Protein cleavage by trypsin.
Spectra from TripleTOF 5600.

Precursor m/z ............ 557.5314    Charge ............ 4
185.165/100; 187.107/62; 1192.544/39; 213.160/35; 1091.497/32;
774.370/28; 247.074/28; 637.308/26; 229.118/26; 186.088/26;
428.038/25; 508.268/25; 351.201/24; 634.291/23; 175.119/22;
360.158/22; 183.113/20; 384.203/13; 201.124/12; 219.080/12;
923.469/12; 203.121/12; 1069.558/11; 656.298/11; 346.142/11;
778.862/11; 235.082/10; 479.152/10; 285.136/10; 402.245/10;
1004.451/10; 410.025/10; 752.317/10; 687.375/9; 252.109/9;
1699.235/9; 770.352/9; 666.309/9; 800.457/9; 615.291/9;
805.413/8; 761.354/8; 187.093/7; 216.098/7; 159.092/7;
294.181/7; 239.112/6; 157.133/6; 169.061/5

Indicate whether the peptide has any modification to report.
No, none.

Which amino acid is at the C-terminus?
Arginine, symbol R.

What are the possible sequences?
IVLDMVLNHTSTEHEWFR, 0.99

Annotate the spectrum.
185.165 (a2), 1192.544 (y9), 213.160 (b2), 1091.497 (y8), 774.370 (y5), 247.074 (internal-DM), 637.308 (y4), 229.118 (internal-LD), 508.268 (y3), 175.119 (y1), 360.158 (internal-LDM), 201.124 (internal-LD-CO), 219.080 (internal-DM-CO), 656.298 (y10-H2O 2+), 346.142 (internal-DMV), 778.862 (y12 2+), 1004.451 (y7), 252.109 (internal-NH), 770.352 (y12-NH3 2+), 159.092 (immonium W), 239.112 (internal-HT)